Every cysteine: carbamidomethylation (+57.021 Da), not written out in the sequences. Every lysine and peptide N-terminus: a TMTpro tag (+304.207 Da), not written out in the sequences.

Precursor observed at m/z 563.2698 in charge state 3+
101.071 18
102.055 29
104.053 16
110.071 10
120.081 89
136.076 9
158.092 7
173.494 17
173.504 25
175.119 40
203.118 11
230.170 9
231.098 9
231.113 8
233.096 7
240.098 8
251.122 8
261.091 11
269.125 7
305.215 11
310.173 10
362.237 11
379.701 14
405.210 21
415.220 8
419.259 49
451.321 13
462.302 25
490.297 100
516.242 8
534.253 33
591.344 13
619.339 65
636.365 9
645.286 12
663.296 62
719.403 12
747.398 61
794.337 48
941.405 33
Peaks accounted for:
175.119	y1 +R
405.210	y3 +TE
534.253	y4 +E
663.296	y5 +E
794.337	y6 +M
941.405	y7 +F
362.237	b1 +G
419.259	b2 +G
490.297	b3 +A
619.339	b4 +E
747.398	b5 +Q
158.092	y1-NH3
516.242	y4-H2O
645.286	y5-H2O
462.302	a3
591.344	a4
719.403	a5
231.098	internal-ET
233.096	internal-ME-CO
261.091	internal-ME
101.071	immonium Q
102.055	immonium E
104.053	immonium M
120.081	immonium F
305.215	cleaved tag
Call: GGAEQFMEETER (prob. 0.99)
Elemental formula: C64[13C]7H111N17[15N]2O26S
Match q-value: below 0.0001
Protein: T-complex protein 1 subunit eta (Cct7, P80313)
Residues whose order the peaks leave open: T10-E11

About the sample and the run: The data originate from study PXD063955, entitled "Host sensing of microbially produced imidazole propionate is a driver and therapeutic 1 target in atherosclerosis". Source species: Mus musculus. Protease: trypsin. For these measurements the instrument was Orbitrap Fusion and fragmentation was done by HCD.